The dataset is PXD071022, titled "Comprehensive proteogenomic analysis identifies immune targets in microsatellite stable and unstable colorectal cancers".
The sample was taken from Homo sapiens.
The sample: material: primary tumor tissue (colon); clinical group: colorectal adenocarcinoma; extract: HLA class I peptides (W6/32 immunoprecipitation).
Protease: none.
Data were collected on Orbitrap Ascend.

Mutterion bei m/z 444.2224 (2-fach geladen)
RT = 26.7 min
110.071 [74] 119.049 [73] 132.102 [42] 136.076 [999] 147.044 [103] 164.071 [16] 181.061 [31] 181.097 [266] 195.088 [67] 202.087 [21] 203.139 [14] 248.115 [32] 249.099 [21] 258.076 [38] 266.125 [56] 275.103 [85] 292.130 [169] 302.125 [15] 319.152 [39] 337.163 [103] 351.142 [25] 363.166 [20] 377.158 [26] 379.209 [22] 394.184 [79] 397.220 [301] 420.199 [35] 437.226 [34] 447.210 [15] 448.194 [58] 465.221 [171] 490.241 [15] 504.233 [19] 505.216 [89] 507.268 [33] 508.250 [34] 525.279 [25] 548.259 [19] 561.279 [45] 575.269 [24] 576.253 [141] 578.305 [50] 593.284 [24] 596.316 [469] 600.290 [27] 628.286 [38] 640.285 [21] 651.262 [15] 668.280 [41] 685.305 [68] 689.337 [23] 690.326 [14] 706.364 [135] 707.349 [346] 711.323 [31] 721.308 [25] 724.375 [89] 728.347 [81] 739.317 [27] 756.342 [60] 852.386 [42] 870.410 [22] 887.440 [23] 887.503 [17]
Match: YQAQHGAL
Estimated confidence: 0.99
PTMs: none
Elemental formula: C39H58N12O12
Monoisotopic mass: 886.4297 Da
Mass error: +0.6 ppm
Explained intensity: 68%
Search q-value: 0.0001
From protein: D site-binding protein (DBP, Q10586)
Organism: Homo sapiens
Measured neutral mass: 886.430 Da
Explained peaks:
132.102  y1
203.139  y2
397.220  y4
525.279  y5
596.316  y6
724.375  y7
292.130  b2
363.166  b3
628.286  b5
685.305  b6
756.342  b7
379.209  y4-H2O
508.250  y5-NH3
707.349  y7-NH3
275.103  b2-NH3
668.280  b6-NH3
739.317  b7-NH3
600.290  a5
728.347  a7
887.440  precursor
195.088  HG internal
266.125  QH internal
337.163  AQH internal
394.184  AQHG internal
465.221  QAQH internal
110.071  immonium H
136.076  immonium Y